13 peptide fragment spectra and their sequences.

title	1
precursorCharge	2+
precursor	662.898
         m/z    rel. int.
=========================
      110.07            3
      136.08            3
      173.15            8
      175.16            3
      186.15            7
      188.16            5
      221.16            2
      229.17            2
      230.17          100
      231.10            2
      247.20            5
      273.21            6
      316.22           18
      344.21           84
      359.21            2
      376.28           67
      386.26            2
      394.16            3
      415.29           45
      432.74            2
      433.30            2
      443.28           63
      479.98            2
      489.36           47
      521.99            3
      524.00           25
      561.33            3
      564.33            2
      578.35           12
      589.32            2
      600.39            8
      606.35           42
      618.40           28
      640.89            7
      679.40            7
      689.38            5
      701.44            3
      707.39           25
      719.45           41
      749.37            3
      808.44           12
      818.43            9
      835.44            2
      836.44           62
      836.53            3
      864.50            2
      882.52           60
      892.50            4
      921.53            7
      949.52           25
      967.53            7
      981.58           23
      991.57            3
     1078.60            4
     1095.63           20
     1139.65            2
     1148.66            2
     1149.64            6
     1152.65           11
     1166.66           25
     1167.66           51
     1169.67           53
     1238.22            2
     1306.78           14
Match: [TMT6plex]-NVYTEIK[TMT6plex] - 99%
Bonds covered: 6 of 6
Marked peaks: tag ion (230.17) | b1 (344.21) | y1 (376.28) | b2 (443.28) | b5 (836.44) | y5 (882.52) | y2 (489.36) | a2 (415.29) | b3 (606.35) | y4 (719.45) | y3 (618.40) | b4 (707.39) | b6 (949.52) | y6 (981.58) | a1 (316.22) | a5 (808.44) | a3 (578.35) | b5-H2O (818.43) | y3-H2O (600.39) | a6 (921.53) | a4 (679.40) | b4-H2O (689.38) | y4-H2O (701.44) | internal YTE (394.16) | Y immonium (136.08) | internal TE (231.10) | b3-NH3 (589.32) | y5-H2O (864.50)

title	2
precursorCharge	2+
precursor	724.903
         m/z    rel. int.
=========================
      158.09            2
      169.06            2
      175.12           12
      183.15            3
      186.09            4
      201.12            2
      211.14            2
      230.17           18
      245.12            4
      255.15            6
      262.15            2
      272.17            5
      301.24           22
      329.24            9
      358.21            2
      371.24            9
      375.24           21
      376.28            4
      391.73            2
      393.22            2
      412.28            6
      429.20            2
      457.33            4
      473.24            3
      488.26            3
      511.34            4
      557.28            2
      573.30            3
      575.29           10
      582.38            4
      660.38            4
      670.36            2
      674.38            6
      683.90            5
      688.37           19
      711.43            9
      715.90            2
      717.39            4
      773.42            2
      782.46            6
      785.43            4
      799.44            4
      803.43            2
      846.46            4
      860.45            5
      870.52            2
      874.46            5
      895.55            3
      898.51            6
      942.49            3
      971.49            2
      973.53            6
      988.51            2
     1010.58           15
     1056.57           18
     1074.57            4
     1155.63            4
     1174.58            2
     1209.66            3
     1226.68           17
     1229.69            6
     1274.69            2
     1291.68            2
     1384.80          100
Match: [TMT6plex]-VM[Oxidation]VAEALDISR - 99%
Bonds covered: 9 of 10
Protein's organism: Canis lupus
Marked peaks: a1 (301.24) | y3 (375.24) | b8-H2O (1056.57) | tag ion (230.17) | b8-CH4SO (1010.58) | y1 (175.12) | b5-CH4SO (711.43) | b1 (329.24) | y6 (674.38) | y9 (973.53) | b6-CH4SO (782.46) | b2-CH4SO (412.28) | y8 (874.46) | y2-NH3 (245.12) | b3-CH4SO (511.34) | b4-CH4SO (582.38) | b8 (1074.57) | y7-H2O (785.43) | b6 (846.46) | y4-NH3 (473.24) | b7-CH4SO (895.55) | y2 (262.15) | y7 (803.43) | y1-NH3 (158.09) | y3-NH3 (358.21) | y7-H2O++ (393.22) | parent-H2O++ (715.90) | internal EALD (429.20) | b10 (1274.69)

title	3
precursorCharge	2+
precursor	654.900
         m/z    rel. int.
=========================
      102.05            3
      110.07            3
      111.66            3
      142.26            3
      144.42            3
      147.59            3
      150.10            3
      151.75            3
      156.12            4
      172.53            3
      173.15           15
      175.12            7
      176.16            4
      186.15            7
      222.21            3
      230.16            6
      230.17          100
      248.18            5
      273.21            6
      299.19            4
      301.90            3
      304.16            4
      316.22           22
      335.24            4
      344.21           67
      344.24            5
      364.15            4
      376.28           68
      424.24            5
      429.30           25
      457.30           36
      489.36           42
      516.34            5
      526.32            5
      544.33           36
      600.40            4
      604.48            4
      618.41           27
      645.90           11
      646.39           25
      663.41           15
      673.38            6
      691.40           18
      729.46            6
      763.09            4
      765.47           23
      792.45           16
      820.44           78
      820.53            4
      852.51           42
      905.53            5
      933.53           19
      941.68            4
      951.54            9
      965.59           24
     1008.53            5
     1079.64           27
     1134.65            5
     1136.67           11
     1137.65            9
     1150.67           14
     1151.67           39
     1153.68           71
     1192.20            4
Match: [TMT6plex]-NLSFEIK[TMT6plex] - 99%
Bonds covered: 6 of 6
Protein's organism: Canis lupus
Marked peaks: tag ion (230.17) | b5 (820.44) | y1 (376.28) | b1 (344.21) | y2 (489.36) | y5 (852.51) | b2 (457.30) | b3 (544.33) | y3 (618.41) | a2 (429.30) | parent-NH3++ (646.39) | y6 (965.59) | y4 (765.47) | a1 (316.22) | b6 (933.53) | b4 (691.40) | a5 (792.45) | a4 (663.41) | parent-H2O++ (645.90) | b4-H2O (673.38) | b3-H2O (526.32) | a6 (905.53) | a3 (516.34) | internal SFE (364.15) | y3-H2O (600.40) | E immonium (102.05)

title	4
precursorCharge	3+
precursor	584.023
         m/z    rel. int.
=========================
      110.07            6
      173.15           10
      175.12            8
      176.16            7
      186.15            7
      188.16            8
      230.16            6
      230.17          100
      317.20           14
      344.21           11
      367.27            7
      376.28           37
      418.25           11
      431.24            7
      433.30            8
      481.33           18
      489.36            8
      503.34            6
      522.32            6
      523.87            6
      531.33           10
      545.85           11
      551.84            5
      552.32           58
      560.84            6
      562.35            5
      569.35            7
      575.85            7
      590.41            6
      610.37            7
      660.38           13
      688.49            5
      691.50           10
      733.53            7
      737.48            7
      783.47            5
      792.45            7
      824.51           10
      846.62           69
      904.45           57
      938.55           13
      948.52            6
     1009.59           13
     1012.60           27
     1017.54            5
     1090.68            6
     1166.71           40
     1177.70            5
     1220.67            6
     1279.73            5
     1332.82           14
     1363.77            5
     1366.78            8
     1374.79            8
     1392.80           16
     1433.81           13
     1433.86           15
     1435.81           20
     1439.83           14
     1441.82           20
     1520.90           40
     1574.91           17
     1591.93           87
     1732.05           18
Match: [TMT6plex]-STIEEDLK[TMT6plex]K[TMT6plex] - 99%
Bonds covered: 8 of 8
Protein's organism: Canis lupus
Marked peaks: tag ion (230.17) | y3 (846.62) | b6 (904.45) | y1 (376.28) | y4++ (481.33) | y8 (1433.86) | b1 (317.20) | y7 (1332.82) | b4 (660.38) | b2 (418.25) | y5++ (545.85) | b3 (531.33) | b8 (1374.79) | y2++ (367.27) | y2 (733.53) | y6++ (610.37) | a3 (503.34) | y5 (1090.68) | b7 (1017.54)

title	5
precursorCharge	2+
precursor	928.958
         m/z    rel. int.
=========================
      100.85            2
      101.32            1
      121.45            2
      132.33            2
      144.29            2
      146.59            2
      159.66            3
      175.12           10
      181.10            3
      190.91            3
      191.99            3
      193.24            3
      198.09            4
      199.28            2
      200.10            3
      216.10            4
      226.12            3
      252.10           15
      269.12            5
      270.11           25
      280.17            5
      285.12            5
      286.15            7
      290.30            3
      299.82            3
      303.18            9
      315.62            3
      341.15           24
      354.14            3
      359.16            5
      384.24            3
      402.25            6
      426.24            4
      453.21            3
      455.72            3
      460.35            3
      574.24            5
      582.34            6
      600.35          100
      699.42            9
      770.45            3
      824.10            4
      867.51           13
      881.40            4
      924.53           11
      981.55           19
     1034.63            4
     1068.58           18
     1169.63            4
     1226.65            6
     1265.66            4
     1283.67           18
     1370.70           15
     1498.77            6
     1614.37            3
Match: [Acetyl]-ASSAQSGGTSGGPAVPTVQR - 99%
Bonds covered: 15 of 19
Marked peaks: y5 (600.35) | b3-H2O (270.11) | b4-H2O (341.15) | y10 (981.55) | y11 (1068.58) | y14 (1283.67) | y15 (1370.70) | y8 (867.51) | y9 (924.53) | y1 (175.12) | y2 (303.18) | y6 (699.42) | y2-NH3 (286.15) | y13 (1226.65) | y3 (402.25) | y16 (1498.77) | y5-H2O (582.34) | b4 (359.16) | b6 (574.24) | internal QS-H2O (198.09) | y14-H2O (1265.66) | internal PTVQ (426.24) | y12 (1169.63) | internal QS (216.10) | y7 (770.45) | internal GPA (226.12) | y3-H2O (384.24) | internal AQ (200.10)

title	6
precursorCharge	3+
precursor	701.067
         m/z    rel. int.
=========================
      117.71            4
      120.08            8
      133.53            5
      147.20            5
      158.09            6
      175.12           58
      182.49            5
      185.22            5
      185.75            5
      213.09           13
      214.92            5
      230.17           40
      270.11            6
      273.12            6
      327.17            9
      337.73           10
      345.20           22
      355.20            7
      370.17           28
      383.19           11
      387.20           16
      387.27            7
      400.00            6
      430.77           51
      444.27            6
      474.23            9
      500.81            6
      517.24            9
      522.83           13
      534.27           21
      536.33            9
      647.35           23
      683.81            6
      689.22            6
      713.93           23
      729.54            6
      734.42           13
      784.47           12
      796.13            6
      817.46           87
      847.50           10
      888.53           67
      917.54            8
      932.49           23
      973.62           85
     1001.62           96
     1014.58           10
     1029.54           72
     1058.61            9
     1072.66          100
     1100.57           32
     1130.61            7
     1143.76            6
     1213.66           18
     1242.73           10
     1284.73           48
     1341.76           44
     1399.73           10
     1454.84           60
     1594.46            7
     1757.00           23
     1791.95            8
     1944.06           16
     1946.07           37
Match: [TMT6plex]-DK[TMT6plex]WLAPDGLIFPDR - 99%
Bonds covered: 12 of 13
Protein's organism: Canis lupus
Marked peaks: b5 (1072.66) | b4 (1001.62) | y7 (817.46) | a4 (973.62) | y9 (1029.54) | b3 (888.53) | b9 (1454.84) | y1 (175.12) | b7 (1284.73) | b8 (1341.76) | tag ion (230.17) | y10 (1100.57) | y3-NH3 (370.17) | y5 (647.35) | y8 (932.49) | y13 (1757.00) | b1 (345.20) | y4 (534.27) | y11 (1213.66) | y3 (387.20) | internal PD (213.09) | b10++ (784.47) | internal PDGL (383.19) | y12 (1399.73) | y4-NH3 (517.24) | F immonium (120.08) | internal PDG (270.11) | y1-NH3 (158.09) | y2-NH3 (273.12)

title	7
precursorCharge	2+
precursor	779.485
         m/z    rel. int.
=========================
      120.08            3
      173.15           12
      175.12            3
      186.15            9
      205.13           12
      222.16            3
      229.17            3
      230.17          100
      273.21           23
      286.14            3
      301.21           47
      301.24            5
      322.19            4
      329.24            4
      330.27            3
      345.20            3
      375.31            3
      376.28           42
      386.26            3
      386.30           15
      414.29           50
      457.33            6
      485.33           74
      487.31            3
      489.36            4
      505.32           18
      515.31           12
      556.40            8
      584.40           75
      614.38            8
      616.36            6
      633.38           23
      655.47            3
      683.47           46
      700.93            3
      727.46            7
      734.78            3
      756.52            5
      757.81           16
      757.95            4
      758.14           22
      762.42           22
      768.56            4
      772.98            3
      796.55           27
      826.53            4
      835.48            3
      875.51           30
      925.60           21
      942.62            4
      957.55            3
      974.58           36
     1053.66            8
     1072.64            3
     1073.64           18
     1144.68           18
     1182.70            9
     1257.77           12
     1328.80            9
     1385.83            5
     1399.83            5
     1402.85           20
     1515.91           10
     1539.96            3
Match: [TMT6plex]-ALAVVLEQEK[TMT6plex] - 99%
Bonds covered: 9 of 9
Protein's organism: Canis lupus
Marked peaks: tag ion (230.17) | b4 (584.40) | b3 (485.33) | b2 (414.29) | b1 (301.21) | b5 (683.47) | y1 (376.28) | y6 (974.58) | y5 (875.51) | b6 (796.55) | a1 (273.21) | y3 (633.38) | y4 (762.42) | b7 (925.60) | y7 (1073.64) | y2 (505.32) | y8 (1144.68) | a2 (386.30) | y9 (1257.77) | b9 (1182.70) | a4 (556.40) | b8 (1053.66) | a3 (457.33) | y3-NH3 (616.36) | a6 (768.56) | y6-NH3 (957.55) | a5 (655.47) | y2-H2O (487.31)

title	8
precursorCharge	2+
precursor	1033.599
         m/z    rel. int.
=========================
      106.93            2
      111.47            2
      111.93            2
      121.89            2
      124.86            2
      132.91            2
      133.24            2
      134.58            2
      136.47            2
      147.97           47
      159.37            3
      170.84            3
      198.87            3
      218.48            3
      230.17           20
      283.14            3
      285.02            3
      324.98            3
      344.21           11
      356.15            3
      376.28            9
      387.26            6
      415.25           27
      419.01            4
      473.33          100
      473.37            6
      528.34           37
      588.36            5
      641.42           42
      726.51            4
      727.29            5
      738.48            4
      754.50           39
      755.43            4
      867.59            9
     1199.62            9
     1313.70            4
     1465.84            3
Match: [TMT6plex]-NALLLLPEEQQDPK[TMT6plex] - 99%
Bonds covered: 9 of 13
Marked peaks: y2 (473.33) | b4 (641.42) | b5 (754.50) | b3 (528.34) | b2 (415.25) | tag ion (230.17) | b1 (344.21) | y8 (1199.62) | b6 (867.59) | y1 (376.28) | a2 (387.26) | internal PEEQQD (727.29) | y3 (588.36) | a5 (726.51) | internal PEE (356.15)

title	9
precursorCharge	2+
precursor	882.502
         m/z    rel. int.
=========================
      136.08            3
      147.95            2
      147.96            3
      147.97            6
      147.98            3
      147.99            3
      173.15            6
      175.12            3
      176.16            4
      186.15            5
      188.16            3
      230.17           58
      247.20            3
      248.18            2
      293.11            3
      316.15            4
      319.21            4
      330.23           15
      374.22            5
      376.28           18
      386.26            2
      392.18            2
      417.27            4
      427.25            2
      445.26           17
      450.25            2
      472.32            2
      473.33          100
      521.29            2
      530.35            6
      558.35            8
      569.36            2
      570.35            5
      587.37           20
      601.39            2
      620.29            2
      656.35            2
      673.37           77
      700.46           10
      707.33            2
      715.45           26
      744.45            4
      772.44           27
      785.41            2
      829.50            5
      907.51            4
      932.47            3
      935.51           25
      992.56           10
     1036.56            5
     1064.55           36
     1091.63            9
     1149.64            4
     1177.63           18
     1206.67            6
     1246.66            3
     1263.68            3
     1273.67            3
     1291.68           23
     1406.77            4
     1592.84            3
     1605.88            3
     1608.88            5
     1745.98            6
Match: [TMT6plex]-QSLDVYELNPK[TMT6plex] - 99%
Bonds covered: 10 of 10
Protein's organism: Canis lupus
Marked peaks: y2 (473.33) | b4 (673.37) | tag ion (230.17) | b7 (1064.55) | b5 (772.44) | b6 (935.51) | b9 (1291.68) | y3 (587.37) | b8 (1177.63) | y1 (376.28) | b2 (445.26) | a1 (330.23) | y4 (700.46) | y6 (992.56) | y7 (1091.63) | b3 (558.35) | a3 (530.35) | y8 (1206.67) | a7 (1036.56) | y5 (829.50) | y3-NH3 (570.35) | a8 (1149.64) | a5 (744.45) | a6 (907.51) | y10 (1406.77) | internal SLD (316.15) | a2 (417.27) | a9 (1263.68) | Y immonium (136.08) | internal YE (293.11) | b9-H2O (1273.67) | b2-H2O (427.25) | y3-H2O (569.36) | b4-NH3 (656.35) | internal VYE (392.18)

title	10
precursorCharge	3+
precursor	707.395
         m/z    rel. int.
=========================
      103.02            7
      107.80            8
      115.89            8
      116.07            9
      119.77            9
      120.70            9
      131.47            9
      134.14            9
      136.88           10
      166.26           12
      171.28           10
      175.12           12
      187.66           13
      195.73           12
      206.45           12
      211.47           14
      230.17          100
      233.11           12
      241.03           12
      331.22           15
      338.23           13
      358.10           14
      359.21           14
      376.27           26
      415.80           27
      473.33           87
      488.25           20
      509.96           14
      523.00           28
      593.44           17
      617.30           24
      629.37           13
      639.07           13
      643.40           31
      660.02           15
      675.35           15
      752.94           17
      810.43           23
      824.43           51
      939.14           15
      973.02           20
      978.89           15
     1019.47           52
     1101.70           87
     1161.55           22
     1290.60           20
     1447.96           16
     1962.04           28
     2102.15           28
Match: [TMT6plex]-EEETSVDAAEK[TMT6plex]PK[TMT6plex] - 99%
Bonds covered: 8 of 12
Marked peaks: tag ion (230.17) | y2 (473.33) | y6 (1101.70) | b7 (1019.47) | b11++ (824.43) | y3++ (415.80) | y1 (376.27) | b3 (617.30) | b9 (1161.55) | b2 (488.25) | b10 (1290.60) | a1 (331.22) | b1 (359.21)

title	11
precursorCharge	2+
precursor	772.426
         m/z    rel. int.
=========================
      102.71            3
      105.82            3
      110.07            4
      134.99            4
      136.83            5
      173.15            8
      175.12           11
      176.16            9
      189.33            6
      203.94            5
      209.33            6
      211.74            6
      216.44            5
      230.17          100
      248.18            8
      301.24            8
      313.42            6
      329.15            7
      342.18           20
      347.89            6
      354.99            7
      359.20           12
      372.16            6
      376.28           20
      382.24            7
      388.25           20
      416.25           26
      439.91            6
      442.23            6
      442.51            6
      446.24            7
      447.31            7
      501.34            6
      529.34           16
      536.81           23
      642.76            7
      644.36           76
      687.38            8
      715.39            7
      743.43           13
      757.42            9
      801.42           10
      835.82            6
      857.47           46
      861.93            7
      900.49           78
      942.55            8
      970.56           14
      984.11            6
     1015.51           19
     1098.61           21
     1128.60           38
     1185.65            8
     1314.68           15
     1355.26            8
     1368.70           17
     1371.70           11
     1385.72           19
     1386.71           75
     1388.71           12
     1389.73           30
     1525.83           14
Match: [TMT6plex]-WLDVNLQSPSR - 99%
Bonds covered: 9 of 10
Marked peaks: tag ion (230.17) | y8 (900.49) | b3 (644.36) | b5 (857.47) | y10 (1128.60) | b1 (416.25) | b7 (1098.61) | y3-NH3 (342.18) | a1 (388.25) | y9 (1015.51) | b2 (529.34) | b6 (970.56) | b4 (743.43) | y3 (359.20) | y1 (175.12) | y7 (801.42) | b8 (1185.65) | y6 (687.38) | y4 (446.24) | internal DVN (329.15) | internal LDVN (442.23) | a2 (501.34)

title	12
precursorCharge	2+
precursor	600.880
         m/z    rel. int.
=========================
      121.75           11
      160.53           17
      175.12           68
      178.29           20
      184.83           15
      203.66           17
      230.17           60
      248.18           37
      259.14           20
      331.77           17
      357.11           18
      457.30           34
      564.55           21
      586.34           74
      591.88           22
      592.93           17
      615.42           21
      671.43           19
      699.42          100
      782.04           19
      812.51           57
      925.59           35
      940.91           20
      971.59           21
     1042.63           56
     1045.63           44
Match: [TMT6plex]-GGLELILTR - 99%
Bonds covered: 6 of 8
Marked peaks: b5 (699.42) | b4 (586.34) | y1 (175.12) | tag ion (230.17) | b6 (812.51) | b7 (925.59) | b3 (457.30) | parent-H2O++ (591.88) | y5 (615.42) | y2-NH3 (259.14) | a5 (671.43)

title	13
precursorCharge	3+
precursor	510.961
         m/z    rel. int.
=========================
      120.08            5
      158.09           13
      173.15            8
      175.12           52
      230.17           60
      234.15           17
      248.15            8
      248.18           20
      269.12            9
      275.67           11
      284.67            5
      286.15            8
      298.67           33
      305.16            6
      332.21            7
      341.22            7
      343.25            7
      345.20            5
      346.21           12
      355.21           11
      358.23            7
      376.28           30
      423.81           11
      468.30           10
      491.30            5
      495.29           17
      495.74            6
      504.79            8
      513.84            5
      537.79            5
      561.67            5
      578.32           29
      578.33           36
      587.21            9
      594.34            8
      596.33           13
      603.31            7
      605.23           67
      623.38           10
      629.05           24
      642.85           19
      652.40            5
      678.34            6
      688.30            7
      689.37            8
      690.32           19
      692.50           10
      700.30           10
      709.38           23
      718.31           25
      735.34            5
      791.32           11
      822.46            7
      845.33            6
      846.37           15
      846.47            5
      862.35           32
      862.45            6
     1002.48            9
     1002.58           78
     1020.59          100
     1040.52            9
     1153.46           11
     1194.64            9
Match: [TMT6plex]-QHTLLMSDK[TMT6plex] - 99%
Bonds covered: 8 of 8
Protein's organism: Canis lupus
Marked peaks: tag ion (230.17) | y3 (578.33) | b3++ (298.67) | y1 (376.28) | b3-H2O (578.32) | y4 (709.38) | b2 (495.29) | b3 (596.33) | b4-H2O++ (346.21) | b4++ (355.21) | b2++ (248.15) | y5 (822.46) | b1 (358.23) | y2 (491.30)

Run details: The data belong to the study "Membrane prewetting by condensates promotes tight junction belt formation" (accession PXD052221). The sample was sourced from Canis lupus familiaris. Protease used: trypsin. Instrument: Orbitrap Fusion Lumos.